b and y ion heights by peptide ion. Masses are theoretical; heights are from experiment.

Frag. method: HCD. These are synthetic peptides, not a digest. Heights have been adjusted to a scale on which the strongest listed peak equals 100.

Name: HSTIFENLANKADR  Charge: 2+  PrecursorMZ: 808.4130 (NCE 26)
175.119 / 52 [y1]
225.098 / 100 [b2]
290.146 / 7 [y2]
326.146 / 17 [b3]
361.183 / 17 [y3]
439.230 / 41 [b4]
489.278 / 10 [y4]
586.298 / 24 [b5]
589.302 / 7 [y10(2+)]
603.321 / 17 [y5]
674.358 / 34 [y6]
696.367 / 48 [y12(2+)]
715.341 / 17 [b6]
739.884 / 90 [y13(2+)]
787.442 / 14 [y7]
829.384 / 10 [b7]
901.485 / 48 [y8]
942.468 / 14 [b8]
1013.505 / 14 [b9]
1030.528 / 45 [y9]
1127.548 / 3 [b10]
1177.596 / 100 [y10]
1290.680 / 31 [y11]
1391.728 / 72 [y12]
1441.707 / 24 [b13]
1478.760 / 31 [y13]

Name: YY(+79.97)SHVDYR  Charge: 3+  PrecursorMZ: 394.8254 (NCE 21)
175.119 / 2 [y1]
276.642 / 6 [y4(2+)]
316.099 / 14 [b4(2+)]
338.182 / 42 [y2]
345.172 / 7 [y5(2+)]
365.633 / 3 [b5(2+)]
388.688 / 34 [y6(2+)]
407.100 / 5 [b2]
423.147 / 10 [b6(2+)]
453.209 / 29 [y3]
510.203 / 100 [y7(2+)]
552.278 / 14 [y4]
631.191 / 21 [b4]

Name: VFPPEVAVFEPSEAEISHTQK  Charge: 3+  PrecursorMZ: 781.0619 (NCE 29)
147.113 / 11 [y1]
247.144 / 30 [b2]
376.219 / 11 [y3]
457.241 / 11 [y8(2+)]
513.278 / 11 [y4]
600.310 / 33 [y5]
613.804 / 74 [y11(2+)]
678.326 / 22 [y12(2+)]
713.394 / 30 [y6]
740.398 / 37 [b7]
751.860 / 11 [y13(2+)]
801.394 / 11 [y14(2+)]
836.912 / 15 [y15(2+)]
842.437 / 30 [y7]
886.447 / 11 [y16(2+)]
913.474 / 33 [y8]
999.494 / 33 [y18(2+)]
1042.516 / 11 [y9]
1048.021 / 100 [y19(2+)]
1129.548 / 19 [y10]
1226.601 / 44 [y11]
1355.644 / 4 [y12]
1502.712 / 15 [y13]